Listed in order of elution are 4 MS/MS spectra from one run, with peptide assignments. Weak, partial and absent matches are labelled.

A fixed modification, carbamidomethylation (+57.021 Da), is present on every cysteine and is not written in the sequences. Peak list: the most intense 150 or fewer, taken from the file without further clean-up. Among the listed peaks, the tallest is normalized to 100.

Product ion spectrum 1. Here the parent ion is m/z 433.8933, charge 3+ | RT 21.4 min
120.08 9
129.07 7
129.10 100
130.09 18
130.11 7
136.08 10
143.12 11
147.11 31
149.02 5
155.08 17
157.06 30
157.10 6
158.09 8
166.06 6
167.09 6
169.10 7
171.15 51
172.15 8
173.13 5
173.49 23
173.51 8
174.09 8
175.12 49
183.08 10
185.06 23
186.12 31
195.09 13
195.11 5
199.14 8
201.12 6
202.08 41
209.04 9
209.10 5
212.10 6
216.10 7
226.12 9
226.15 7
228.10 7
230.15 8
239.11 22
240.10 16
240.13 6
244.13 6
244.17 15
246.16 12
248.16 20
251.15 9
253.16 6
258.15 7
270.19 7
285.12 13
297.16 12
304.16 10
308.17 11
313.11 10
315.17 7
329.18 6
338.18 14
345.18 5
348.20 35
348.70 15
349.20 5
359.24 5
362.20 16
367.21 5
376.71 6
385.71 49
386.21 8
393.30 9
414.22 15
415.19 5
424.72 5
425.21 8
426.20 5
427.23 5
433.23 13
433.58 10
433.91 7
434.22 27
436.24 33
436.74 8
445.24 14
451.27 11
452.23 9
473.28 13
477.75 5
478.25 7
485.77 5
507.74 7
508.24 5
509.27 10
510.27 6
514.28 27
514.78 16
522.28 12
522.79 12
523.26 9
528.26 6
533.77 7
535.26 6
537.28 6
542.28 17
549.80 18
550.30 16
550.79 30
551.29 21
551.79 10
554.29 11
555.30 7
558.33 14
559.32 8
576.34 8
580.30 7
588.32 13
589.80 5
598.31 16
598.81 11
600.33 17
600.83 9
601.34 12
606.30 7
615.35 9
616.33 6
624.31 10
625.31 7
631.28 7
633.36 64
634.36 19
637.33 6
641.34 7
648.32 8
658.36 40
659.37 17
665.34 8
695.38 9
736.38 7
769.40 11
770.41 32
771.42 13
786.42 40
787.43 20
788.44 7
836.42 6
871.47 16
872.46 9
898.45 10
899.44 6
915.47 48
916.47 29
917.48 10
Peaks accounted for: 129.10: y1-H2O | 130.09: y1-NH3 | 130.11: y1-H2O 13C | 147.11: y1 | 174.09: a2 | 185.06: b2-NH3 | 202.08: b2 | 230.15: y2-H2O | 240.13: internal-GVT-H2O | 248.16: y2 | 258.15: internal-GVT | 308.17: y6-H2O++ | 313.11: b4-NH3 | 329.18: internal-TIN | 338.18: internal-VTH | 345.18: y3-NH3 | 362.20: y3 | 376.71: y7-H2O++ | 385.71: y7++ | 386.21: y7++ 13C | 427.23: y8-H2O++ | 436.24: y8++ | 436.74: y8++ 13C | 485.77: y9++ | 514.28: y10++ | 514.78: y10++ 13C | 549.80: y11++ | 550.30: y11++ 13C | 558.33: y5-H2O | 559.32: y5-H2O 13C | 576.34: y5 | 598.31: y12-NH3++ | 598.81: y12-NH3++ 13C | 615.35: y6-H2O | 616.33: y6-NH3 | 633.36: y6 | 634.36: y6 13C | 770.41: y7 | 771.42: y7 13C | 871.47: y8
Proposed peptides:
1) SNAGVTHGTINTK [99%]
Formula: C53H90N18O20 | Precursor mass error: +0.1 ppm | Intensity explained: 36% | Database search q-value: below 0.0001 | Protein: Nuclear factor NF-kappa-B p105 subunit (Nfkb1, P25799) | Measured neutral mass: 1298.658 Da
Apparently also in the isolation window: VVGKEQGQNLAR, charge 3, m/z 433.58; its peaks: 175.12: y1 | 199.14: b2 | 246.16: y2 | 359.24: y3 | 473.28: y4 | 658.36: y6 | 786.42: y7 | 915.47: y8

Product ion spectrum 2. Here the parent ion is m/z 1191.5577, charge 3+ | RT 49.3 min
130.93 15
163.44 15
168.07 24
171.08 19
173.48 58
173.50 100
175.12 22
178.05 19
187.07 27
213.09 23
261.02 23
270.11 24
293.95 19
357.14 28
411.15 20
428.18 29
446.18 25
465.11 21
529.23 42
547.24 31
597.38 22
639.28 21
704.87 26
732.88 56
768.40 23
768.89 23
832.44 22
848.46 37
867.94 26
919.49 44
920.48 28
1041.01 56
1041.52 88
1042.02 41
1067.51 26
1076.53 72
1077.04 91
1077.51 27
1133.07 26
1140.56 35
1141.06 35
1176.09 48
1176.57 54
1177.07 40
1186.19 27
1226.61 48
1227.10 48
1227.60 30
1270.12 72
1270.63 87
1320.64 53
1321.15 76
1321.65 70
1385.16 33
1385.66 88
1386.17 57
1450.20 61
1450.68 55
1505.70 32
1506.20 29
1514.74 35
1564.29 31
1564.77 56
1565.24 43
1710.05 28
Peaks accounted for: 175.12: y1 | 187.07: b2 | 270.11: b3-H2O | 357.14: b4-H2O | 428.18: b5-H2O | 446.18: b5 | 529.23: b6-H2O | 547.24: b6 | 732.88: y15++ | 768.40: y16++ | 768.89: y16++ 13C | 832.44: y17++ | 848.46: y8 | 867.94: y18++ | 919.49: y9 | 1041.01: y22++ | 1067.51: y23-H2O++ | 1076.53: y23++ | 1077.04: y23++ 13C | 1140.56: y24++ | 1141.06: y24++ 13C | 1176.09: y25++ | 1226.61: y26++ | 1227.10: y26++ 13C | 1227.60: y26++ 13C2 | 1270.12: y27++ | 1270.63: y27++ 13C | 1320.64: y28++ | 1321.15: y28++ 13C | 1321.65: y28++ 13C2 | 1385.16: y29++ | 1385.66: y29++ 13C
Proposed peptides:
1) GETSATQEETSTAQAGTSTAQAGTSTAQAGTSTAQKR [99%]
Formula: C139H234N46O64 | Precursor mass error: +1.2 ppm | Intensity explained: 55% | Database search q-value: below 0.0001 | Protein: Interferon-activable protein 211 (Ifi211, P0DOV1) | Measured neutral mass: 3571.651 Da

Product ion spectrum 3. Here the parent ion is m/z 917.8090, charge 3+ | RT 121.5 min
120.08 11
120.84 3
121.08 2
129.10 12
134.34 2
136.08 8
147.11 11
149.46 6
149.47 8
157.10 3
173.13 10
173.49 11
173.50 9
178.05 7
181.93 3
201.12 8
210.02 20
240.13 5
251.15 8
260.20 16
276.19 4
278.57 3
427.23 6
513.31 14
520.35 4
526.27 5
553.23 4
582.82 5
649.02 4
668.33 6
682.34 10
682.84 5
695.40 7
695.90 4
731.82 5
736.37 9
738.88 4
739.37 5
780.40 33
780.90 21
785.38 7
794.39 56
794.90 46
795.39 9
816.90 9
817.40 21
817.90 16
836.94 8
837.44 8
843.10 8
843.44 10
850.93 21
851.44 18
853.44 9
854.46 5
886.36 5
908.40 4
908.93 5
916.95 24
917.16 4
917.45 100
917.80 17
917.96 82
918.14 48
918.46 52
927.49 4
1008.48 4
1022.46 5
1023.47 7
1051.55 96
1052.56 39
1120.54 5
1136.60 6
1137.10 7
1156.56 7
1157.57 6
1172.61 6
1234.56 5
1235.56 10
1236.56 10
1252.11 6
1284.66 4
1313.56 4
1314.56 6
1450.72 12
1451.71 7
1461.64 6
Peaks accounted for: 427.23: y7++ | 513.31: y4 | 526.27: y9++ | 582.82: y10++ | 739.37: y6-NH3 | 785.38: b16-H2O++ | 794.39: b16++ | 794.90: b16++ 13C | 795.39: b16++ 13C2 | 843.10: y24+++ | 843.44: y24+++ 13C | 850.93: b17++ | 851.44: b17++ 13C | 1051.55: y9 | 1052.56: y9 13C | 1136.60: y21++ | 1137.10: y21++ 13C | 1284.66: y11-NH3 | 1450.72: b15
Proposed peptides:
1) [Gln->pyro-Glu]-QLPSAGADKNLVTGDHIPTPQDLPQR [60%]
Measured neutral mass: 2750.405 Da

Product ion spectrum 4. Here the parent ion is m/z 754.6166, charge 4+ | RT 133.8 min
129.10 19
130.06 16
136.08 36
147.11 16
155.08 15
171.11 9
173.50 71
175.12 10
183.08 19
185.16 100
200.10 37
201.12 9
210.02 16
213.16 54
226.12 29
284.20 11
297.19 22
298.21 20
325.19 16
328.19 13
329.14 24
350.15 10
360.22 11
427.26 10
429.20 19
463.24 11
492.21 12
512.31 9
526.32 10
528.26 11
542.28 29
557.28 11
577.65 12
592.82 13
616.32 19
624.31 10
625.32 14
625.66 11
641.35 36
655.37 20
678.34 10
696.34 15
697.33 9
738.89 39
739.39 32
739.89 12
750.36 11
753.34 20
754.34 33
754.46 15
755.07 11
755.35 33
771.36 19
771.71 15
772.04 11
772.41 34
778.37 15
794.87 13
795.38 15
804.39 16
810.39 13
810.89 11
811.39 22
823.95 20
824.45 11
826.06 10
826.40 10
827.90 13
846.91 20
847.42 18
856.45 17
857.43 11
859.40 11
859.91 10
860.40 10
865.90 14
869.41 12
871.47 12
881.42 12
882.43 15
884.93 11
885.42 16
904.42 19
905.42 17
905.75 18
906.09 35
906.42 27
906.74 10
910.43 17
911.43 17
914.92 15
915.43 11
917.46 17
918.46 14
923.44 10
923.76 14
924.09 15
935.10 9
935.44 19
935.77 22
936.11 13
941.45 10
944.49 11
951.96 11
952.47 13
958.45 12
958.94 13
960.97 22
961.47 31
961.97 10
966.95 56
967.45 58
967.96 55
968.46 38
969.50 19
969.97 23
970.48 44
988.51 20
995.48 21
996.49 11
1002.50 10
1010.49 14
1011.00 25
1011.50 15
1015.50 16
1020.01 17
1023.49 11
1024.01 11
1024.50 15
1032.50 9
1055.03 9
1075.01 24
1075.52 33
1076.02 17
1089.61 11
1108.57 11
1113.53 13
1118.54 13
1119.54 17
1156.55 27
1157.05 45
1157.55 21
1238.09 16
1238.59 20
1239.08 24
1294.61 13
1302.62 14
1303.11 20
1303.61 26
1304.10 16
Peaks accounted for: 129.10: y1-H2O | 136.08: imm Y | 147.11: y1 | 185.16: a2 | 213.16: b2 | 284.20: b3 | 328.19: internal-VLD | 329.14: internal-AQE | 360.22: y3 | 492.21: internal-AQEY | 750.36: parent-NH3++++ | 771.36: y19+++ | 778.37: y13++ | 846.91: y14++ | 881.42: y7 | 904.42: y15++ | 935.10: y23+++ | 935.44: y23+++ 13C | 951.96: y16-H2O++ | 960.97: y16++ | 961.47: y16++ 13C | 961.97: y16++ 13C2 | 995.48: y8 | 996.49: y8 13C | 1010.49: y17++ | 1011.00: b17++ | 1011.50: b17++ 13C | 1075.01: y18++ | 1075.52: y18++ 13C | 1076.02: y18++ 13C2 | 1108.57: y9 | 1156.55: y19++ | 1157.05: y19++ 13C | 1157.55: y19++ 13C2 | 1238.09: y20++ | 1238.59: y20++ 13C | 1239.08: y20++ 13C2 | 1302.62: y21++ | 1303.11: y21++ 13C | 1303.61: y21++ 13C2
Proposed peptides:
1) LVAQEYYEVLDHCSSILNKYDDNVK [99%]
Formula: C133H203N33O45S | Precursor mass error: +1.4 ppm | Intensity explained: 31% | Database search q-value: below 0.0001 | Protein: AH receptor-interacting protein (Aip, O08915) | Measured neutral mass: 3014.437 Da

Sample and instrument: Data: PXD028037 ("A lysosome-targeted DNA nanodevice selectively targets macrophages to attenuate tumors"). The sample originates from Mus musculus. The study asks why tumor-associated macrophages cross-present antigens poorly, linking this to hyperactive lysosomal cysteine protease activity, and tests a lysosome-targeted DNA nanodevice (E64-DNA) that inhibits these proteases in mouse tumor models. Proteomics compared whole-cell lysates of M1 and M2 bone marrow-derived macrophages and sorted M1-like and M2-like tumor-associated macrophages. Digestion was done with trypsin. Instrument used: Orbitrap Fusion Lumos. Fragmentation used: HCD.